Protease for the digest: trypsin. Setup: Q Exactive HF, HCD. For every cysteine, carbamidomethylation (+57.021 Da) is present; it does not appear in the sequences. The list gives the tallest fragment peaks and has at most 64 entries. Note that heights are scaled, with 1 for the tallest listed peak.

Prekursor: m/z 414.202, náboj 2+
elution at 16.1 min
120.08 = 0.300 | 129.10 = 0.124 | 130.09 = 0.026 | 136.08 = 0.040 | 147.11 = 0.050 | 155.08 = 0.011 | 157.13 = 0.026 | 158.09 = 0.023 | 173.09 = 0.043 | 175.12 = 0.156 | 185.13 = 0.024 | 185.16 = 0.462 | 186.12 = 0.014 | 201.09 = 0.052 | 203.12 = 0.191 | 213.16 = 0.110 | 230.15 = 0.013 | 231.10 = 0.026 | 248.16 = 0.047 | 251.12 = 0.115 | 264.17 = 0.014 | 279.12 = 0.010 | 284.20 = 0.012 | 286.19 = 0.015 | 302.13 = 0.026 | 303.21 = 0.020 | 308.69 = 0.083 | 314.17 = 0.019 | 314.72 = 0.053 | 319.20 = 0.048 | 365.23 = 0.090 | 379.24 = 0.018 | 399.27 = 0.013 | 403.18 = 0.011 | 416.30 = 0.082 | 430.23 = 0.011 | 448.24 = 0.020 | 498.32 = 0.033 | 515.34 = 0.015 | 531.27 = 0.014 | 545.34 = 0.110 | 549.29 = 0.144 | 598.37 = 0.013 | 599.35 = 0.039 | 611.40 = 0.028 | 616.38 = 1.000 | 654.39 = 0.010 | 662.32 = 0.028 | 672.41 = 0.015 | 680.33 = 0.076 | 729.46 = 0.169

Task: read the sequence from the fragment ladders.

The precursor has m/z 414.202 and charge 2+, which gives a neutral mass of 826.389 Da.

Reading the y ions from the C-terminus, with water plus a proton (19.018) as the start:
y1 147.11: +128.09 = K
y2 248.16: +101.05 = T
y3 319.20: +71.04 = A
y4 448.24: +129.04 = E
y5 549.29: +101.05 = T
y6 680.33: +131.04 = M
What is left from the last y ion to MH+: 147.07 = F

The assignment is FMTEATK, and calculation gives its mass as 826.389 Da.

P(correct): 0.99
Fragment annotation: 120.08 = immonium F; 129.10 = y1-H2O; 130.09 = y1-NH3; 147.11 = y1; 230.15 = y2-H2O; 248.16 = y2; 251.12 = a2; 279.12 = b2; 302.13 = int(TEA); 319.20 = y3; 403.18 = int(TEAT); 430.23 = y4-H2O; 448.24 = y4; 531.27 = y5-H2O; 549.29 = y5; 662.32 = y6-H2O; 680.33 = y6